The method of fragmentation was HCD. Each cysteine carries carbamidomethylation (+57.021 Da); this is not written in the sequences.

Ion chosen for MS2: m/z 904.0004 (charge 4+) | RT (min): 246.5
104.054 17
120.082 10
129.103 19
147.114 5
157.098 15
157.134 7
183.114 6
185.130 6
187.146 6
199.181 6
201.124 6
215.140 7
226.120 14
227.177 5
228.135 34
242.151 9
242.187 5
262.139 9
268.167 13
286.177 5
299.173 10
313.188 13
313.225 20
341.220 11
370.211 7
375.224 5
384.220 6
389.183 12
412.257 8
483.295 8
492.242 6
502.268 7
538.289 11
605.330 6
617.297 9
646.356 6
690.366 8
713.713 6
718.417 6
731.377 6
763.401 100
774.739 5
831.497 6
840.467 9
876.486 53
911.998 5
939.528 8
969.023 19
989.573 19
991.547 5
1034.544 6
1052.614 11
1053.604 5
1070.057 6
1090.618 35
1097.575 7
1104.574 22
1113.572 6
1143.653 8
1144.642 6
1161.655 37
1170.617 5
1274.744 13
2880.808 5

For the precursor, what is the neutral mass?
With 1.00728 as the proton mass, (m/z − 1.00728) × 4 = 3611.972 Da.

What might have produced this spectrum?
VGAIAAGNSVVLKPSELSENMASLLATIIPQYLDK
Match probability: 99%

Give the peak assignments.
147.11 -> y1 +K, 262.14 -> y2 +D, 375.22 -> y3 +L, 538.29 -> y4 +Y, 763.40 -> y6 +PQ, 876.49 -> y7 +I, 989.57 -> y8 +I, 1090.62 -> y9 +T, 1161.66 -> y10 +A, 1274.74 -> y11 +L, 157.10 -> b2 +VG, 228.14 -> b3 +A, 341.22 -> b4 +I, 412.26 -> b5 +A, 483.30 -> b6 +A, 840.47 -> b10, 939.53 -> b11 +V, 1052.61 -> b12 +L, 912.00 -> b19^2+, 969.02 -> b20^2+ +N, 1034.54 -> b21^2+ +M, 1070.06 -> b22^2+ +A, 1113.57 -> b23^2+ +S, 1143.65 -> y10-H2O, 1104.57 -> b23-H2O^2+, 129.10 -> a2, 313.23 -> a4, 157.13 -> int. AI-CO, 183.11 -> int. LS-H2O, 185.13 -> int. AI, 187.15 -> int. TI-CO, 199.18 -> int. LL-CO, 201.12 -> int. LS, 215.14 -> int. TI, 226.12 -> int. PQ, 227.18 -> int. LL, 242.15 -> int. GAI, 242.19 -> int. LK, 268.17 -> int. SVV-H2O, 286.18 -> int. SVV, 313.19 -> int. KPS, 389.18 -> int. PQY, 502.27 -> int. IPQY, 617.30 -> int. PQYLD, 104.05 -> imm M

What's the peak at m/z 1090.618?
Assignment for m/z 1090.618: y9, i.e. the last 9 residues (TIIPQYLDK), charge 1+.

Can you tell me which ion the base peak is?
The peak at m/z 763.401 belongs to y6, i.e. the last 6 residues (PQYLDK), charge 1+.

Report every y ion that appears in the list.
y1, y2, y3, y4, y6, y7, y8, y9, y10 and y11.